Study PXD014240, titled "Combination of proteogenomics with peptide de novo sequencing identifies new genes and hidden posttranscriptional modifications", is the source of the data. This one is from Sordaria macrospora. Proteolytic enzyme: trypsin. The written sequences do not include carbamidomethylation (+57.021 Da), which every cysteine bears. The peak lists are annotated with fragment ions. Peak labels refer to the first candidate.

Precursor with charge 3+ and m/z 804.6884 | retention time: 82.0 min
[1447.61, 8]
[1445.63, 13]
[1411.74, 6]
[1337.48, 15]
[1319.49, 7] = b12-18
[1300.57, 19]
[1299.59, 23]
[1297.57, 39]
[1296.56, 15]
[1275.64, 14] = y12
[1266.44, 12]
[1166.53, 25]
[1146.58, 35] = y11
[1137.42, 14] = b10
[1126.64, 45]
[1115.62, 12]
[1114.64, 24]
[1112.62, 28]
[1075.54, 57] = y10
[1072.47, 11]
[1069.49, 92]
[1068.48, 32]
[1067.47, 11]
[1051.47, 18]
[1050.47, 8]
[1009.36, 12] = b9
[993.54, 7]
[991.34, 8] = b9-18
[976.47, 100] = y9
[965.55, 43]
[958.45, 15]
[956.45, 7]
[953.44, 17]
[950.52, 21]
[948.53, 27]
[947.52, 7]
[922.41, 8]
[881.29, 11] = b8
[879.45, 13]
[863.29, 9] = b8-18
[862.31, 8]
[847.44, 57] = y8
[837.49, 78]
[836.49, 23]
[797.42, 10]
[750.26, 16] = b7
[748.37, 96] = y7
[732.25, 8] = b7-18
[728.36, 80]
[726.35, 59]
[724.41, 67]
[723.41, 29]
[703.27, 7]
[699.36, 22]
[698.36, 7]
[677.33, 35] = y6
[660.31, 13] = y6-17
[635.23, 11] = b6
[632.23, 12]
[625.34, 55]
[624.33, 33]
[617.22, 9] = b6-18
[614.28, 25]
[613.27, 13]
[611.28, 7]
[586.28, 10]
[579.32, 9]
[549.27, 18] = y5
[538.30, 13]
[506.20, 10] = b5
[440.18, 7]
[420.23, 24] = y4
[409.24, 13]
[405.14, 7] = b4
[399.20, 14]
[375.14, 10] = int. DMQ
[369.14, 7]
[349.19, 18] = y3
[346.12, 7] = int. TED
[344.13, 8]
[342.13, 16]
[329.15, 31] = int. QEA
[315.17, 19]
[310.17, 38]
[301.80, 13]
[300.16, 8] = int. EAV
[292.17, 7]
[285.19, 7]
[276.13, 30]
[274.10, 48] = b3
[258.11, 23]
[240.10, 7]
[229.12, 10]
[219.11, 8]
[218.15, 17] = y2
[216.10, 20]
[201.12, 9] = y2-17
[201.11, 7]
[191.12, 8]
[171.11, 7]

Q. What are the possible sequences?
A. SADMTEDMQQEAVEVAQEAMAK
Assignment confidence: highly likely, 90%

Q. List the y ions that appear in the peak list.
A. y2, y3, y4, y5, y6, y7, y8, y9, y10, y11 and y12.

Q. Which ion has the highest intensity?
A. It is y9 at m/z 976.47: the last 9 residues (EVAQEAMAK), charge 1+.

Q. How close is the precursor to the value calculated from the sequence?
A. Theoretical m/z 804.6836; mass error +5.9 ppm.